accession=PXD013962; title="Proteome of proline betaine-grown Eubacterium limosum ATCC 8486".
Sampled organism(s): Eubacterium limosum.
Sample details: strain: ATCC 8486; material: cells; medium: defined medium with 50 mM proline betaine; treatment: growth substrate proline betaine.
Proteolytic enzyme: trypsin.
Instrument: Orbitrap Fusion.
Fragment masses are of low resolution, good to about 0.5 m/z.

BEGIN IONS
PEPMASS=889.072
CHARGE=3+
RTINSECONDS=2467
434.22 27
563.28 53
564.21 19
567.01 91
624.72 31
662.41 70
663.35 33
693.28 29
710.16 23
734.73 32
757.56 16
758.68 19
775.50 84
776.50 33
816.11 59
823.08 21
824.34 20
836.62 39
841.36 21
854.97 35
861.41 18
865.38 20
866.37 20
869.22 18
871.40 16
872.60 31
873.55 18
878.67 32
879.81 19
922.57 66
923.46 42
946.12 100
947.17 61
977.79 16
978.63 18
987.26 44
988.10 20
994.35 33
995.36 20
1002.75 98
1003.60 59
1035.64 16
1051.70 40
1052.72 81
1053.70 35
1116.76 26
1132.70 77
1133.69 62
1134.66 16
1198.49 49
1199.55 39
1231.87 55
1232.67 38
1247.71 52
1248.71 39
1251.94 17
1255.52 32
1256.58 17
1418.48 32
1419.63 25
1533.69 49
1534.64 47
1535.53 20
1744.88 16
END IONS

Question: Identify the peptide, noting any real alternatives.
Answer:
#1 IADDFMGDEGFGYDPLFIVEETGK - 0.99

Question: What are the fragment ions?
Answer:
  434.22 y4
  563.28 y5
  662.41 y6
  775.50 y7
  922.57 y8
  1035.64 y9
  1132.70 y10
  567.01 y10++
  1247.71 y11
  734.73 y13++
  836.62 y15++
  987.26 y18++
  1052.72 y19++
  693.28 b6
  865.38 b8
  994.35 b9
  1198.49 b11
  1255.52 b12
  1418.48 b13
  710.16 b13++
  1533.69 b14
  816.11 b15++
  872.60 b16++
  946.12 b17++
  1002.75 b18++
  1116.76 b20++
  1231.87 b22++
  757.56 y7-H2O
  564.21 y5 13C
  663.35 y6 13C
  776.50 y7 13C
  923.46 y8 13C
  995.36 b9 13C
  1133.69 y10 13C
  1199.55 b11 13C
  1248.71 y11 13C
  1256.58 b12 13C
  1419.63 b13 13C
  1534.64 b14 13C